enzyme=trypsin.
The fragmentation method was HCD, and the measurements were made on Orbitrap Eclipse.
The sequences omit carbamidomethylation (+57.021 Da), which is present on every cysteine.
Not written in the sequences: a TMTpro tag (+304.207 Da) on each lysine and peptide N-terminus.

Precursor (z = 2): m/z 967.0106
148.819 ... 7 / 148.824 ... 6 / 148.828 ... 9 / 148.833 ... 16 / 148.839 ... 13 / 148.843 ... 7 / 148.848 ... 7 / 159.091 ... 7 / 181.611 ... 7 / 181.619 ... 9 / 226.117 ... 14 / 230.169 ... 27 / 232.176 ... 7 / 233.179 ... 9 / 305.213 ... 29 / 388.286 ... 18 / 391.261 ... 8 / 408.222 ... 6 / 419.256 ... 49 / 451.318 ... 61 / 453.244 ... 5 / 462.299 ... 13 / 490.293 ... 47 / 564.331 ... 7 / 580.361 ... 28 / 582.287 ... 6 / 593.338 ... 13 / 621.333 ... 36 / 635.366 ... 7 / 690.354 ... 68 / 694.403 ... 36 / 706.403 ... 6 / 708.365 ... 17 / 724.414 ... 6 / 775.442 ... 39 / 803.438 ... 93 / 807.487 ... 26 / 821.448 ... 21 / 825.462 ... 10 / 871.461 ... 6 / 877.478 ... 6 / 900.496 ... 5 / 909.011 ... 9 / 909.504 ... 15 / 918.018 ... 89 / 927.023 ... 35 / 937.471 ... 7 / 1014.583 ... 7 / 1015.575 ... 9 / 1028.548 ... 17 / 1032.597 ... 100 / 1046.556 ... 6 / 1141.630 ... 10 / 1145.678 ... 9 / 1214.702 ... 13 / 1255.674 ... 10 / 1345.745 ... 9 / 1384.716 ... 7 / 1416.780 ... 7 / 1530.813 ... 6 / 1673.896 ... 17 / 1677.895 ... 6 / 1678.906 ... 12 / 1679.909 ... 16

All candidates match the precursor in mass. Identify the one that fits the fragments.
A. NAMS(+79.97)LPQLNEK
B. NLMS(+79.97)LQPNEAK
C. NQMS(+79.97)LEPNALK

A. Totals of matched b and y ions: 9 for A, 2 for B and 3 for C.

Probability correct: 99%
Peaks accounted for:
- 451.318: y1
- 580.361: y2
- 694.403: y3
- 807.487: y4
- 1032.597: y6
- 1145.678: y7
- 419.256: b1
- 490.293: b2
- 621.333: b3
- 1014.583: y6-H2O
- 1015.575: y6-NH3
- 1214.702: y8-H3PO4
- 1345.745: y9-H3PO4
- 1416.780: y10-H3PO4
- 690.354: b4-H3PO4
- 803.438: b5-H3PO4
- 900.496: b6-H3PO4
- 1028.548: b7-H3PO4
- 1141.630: b8-H3PO4
- 1255.674: b9-H3PO4
- 1384.716: b10-H3PO4
- 391.261: a1
- 462.299: a2
- 593.338: a3
- 918.018: prec-H3PO4²⁺
- 226.117: internal PQ
- 453.244: internal PQLN
- 582.287: internal PQLNE
- 305.213: intact tag